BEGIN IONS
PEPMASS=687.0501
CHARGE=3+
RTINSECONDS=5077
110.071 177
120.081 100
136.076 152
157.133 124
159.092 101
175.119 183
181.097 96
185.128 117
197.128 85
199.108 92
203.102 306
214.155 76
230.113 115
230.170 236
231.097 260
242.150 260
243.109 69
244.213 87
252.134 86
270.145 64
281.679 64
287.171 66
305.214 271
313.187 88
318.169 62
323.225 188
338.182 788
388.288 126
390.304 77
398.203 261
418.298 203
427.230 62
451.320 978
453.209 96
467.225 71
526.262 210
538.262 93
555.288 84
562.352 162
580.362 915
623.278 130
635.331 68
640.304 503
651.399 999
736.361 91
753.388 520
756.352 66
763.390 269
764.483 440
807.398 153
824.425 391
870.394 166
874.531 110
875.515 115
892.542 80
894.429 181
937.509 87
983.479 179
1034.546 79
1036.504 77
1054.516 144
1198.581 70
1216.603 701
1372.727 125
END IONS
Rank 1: TEPTAQQNLALQLAEK(+304.21) 0.99
Calculated monoisotopic mass: 2058.1282 Da | Error: +0.1 ppm | Share of listed intensity explained: 49% | Measured neutral mass: 2058.128 Da
Assigned peaks:
- 451.320: y1
- 580.362: y2
- 651.399: y3
- 764.483: y4
- 892.542: y5
- 231.097: b2
- 756.352: b7
- 870.394: b8
- 983.479: b9
- 1054.516: b10
- 562.352: y2-H2O
- 281.679: y2-H2O²⁺
- 874.531: y5-H2O
- 875.515: y5-NH3
- 1036.504: b10-H2O
- 203.102: a2
- 252.134: internal PTA-H2O
- 270.145: internal PTA
- 313.187: internal ALQ
- 398.203: internal PTAQ
- 427.230: internal QNLA
- 526.262: internal PTAQQ
- 640.304: internal PTAQQN
- 305.214: cleaved tag

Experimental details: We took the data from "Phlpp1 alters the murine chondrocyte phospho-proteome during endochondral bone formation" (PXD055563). Sample organism: Mus musculus. The sample: material: chondrocytes; extract: total protein (unenriched); fraction: 07. Enzyme: trypsin. MS used: Orbitrap Fusion Lumos.